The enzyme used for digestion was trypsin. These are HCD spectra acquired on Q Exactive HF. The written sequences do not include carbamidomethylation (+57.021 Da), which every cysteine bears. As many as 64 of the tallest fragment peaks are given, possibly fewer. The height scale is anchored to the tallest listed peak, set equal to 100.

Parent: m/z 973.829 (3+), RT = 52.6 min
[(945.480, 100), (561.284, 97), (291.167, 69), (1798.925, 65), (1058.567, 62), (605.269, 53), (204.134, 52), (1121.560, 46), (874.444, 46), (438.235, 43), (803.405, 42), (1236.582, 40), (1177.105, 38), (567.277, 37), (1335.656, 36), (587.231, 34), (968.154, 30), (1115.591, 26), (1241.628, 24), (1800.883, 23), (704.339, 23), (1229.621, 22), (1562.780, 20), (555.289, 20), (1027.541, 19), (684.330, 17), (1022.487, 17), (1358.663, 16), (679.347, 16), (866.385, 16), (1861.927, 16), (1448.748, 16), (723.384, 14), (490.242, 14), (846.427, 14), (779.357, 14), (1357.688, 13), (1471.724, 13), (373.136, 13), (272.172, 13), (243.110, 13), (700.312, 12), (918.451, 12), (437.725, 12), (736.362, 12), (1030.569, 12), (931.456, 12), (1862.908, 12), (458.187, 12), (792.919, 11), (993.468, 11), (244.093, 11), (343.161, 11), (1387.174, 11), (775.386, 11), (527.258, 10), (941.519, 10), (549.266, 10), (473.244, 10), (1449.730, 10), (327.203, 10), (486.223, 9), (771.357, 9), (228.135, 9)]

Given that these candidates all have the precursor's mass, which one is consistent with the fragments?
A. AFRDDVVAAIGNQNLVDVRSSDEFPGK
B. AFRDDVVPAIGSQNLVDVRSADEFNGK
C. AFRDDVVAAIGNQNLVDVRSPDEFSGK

It is C, AFRDDVVAAIGNQNLVDVRSPDEFSGK. Matched fragment ions of the b and y series: 32 for A, 10 for B and 37 for C.

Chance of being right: 99%
Peak annotations: 204.134 -> y(2); 228.135 -> int(NL); 243.110 -> int(NQ); 291.167 -> y(3); 327.203 -> int(NLV); 437.725 -> b(8)^2; 438.235 -> y(4); 473.244 -> b(9)^2; 490.242 -> b(4); 549.266 -> y(5)-H2O; 561.284 -> y(10)^2; 567.277 -> y(5); 605.269 -> b(5); 679.347 -> b(13)^2; 704.339 -> b(6); 736.362 -> b(14)^2; 779.357 -> y(7); 792.919 -> b(15)^2; 803.405 -> b(7); 866.385 -> y(8); 874.444 -> b(8); 931.456 -> y(17)^2; 945.480 -> b(9); 968.154 -> precursor-NH3^3; 1022.487 -> y(9); 1027.541 -> b(19)^2; 1030.569 -> a(10); 1058.567 -> b(10); 1115.591 -> b(11); 1121.560 -> y(10); 1177.105 -> b(22)^2; 1229.621 -> b(12); 1236.582 -> y(11); 1241.628 -> b(23)^2; 1335.656 -> y(12); 1357.688 -> b(13); 1358.663 -> b(25)^2; 1387.174 -> b(26)^2; 1448.748 -> y(13); 1471.724 -> b(14); 1562.780 -> y(14); 1798.925 -> b(17); 1861.927 -> y(17)